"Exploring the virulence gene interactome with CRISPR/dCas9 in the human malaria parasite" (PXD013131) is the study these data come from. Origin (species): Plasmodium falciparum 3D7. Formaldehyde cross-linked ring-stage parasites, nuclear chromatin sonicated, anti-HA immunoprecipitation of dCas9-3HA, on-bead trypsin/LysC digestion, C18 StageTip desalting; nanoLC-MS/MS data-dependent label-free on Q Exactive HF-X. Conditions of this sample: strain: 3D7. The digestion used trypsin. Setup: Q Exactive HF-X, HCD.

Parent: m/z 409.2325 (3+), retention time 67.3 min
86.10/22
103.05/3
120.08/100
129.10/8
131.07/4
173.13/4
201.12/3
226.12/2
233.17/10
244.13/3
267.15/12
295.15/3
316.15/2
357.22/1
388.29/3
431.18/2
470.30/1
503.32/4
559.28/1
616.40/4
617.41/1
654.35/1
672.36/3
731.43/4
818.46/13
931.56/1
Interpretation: FFLSDLDKLK
ID confidence: 99%
Competing matches: none in contention
Mods: none
Species: Plasmodium falciparum
Ions assigned:
388.29  y3
503.32  y4
616.40  y5
731.43  y6
818.46  y7
931.56  y8
295.15  b2
129.10  y1-H2O
357.22  y6-H2O^2
267.15  a2
173.13  internal-LS-CO
201.12  internal-LS
244.13  internal-DK
316.15  internal-LSD
431.18  internal-SDLD
470.30  internal-LDKL
86.10  L/I immonium
120.08  F immonium